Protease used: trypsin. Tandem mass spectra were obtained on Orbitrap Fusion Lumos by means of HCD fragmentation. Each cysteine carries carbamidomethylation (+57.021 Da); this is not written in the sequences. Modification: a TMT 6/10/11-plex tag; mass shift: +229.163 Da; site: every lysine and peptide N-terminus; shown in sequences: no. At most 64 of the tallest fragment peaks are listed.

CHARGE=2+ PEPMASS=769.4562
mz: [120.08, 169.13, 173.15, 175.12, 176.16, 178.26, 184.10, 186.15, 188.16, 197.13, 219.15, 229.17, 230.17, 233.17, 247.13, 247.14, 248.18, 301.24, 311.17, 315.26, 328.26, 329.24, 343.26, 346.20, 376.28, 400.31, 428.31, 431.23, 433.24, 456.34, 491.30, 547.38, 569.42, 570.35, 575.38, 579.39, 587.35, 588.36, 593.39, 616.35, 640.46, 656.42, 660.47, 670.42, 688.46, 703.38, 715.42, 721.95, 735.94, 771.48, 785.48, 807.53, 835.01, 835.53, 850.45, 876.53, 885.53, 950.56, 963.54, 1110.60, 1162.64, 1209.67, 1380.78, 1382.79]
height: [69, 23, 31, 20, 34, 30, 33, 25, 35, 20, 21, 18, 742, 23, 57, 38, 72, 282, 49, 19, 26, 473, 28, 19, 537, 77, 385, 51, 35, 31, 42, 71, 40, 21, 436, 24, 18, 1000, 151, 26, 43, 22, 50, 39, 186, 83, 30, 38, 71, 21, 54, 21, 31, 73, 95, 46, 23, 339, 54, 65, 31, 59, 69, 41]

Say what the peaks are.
[(376.28, "y1 +K"), (491.30, "y2 +D"), (588.36, "y3 +P"), (703.38, "y4 +D"), (850.45, "y5 +F"), (963.54, "y6 +I"), (1110.60, "y7 +F"), (1209.67, "y8 +V"), (329.24, "b1 +V"), (428.31, "b2 +V"), (575.38, "b3 +F"), (688.46, "b4 +I"), (835.53, "b5 +F"), (950.56, "b6 +D"), (1162.64, "b8 +PD"), (570.35, "y3-H2O"), (301.24, "a1"), (400.31, "a2"), (547.38, "a3"), (660.47, "a4"), (807.53, "a5"), (219.15, "internal-VF-CO"), (247.14, "internal-VF"), (120.08, "Imm-F"), (230.17, "tag ion")]

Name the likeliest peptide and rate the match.
VVFIFDPDK
Estimated confidence: 99%

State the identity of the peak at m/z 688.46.
m/z 688.46 is assigned as b4, that is, the first 4 residues (VVFI), charge 1+.

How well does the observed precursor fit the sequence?
With a calculated m/z of 769.4552, the error comes to +1.4 ppm.

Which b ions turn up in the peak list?
b1, b2, b3, b4, b5, b6 and b8.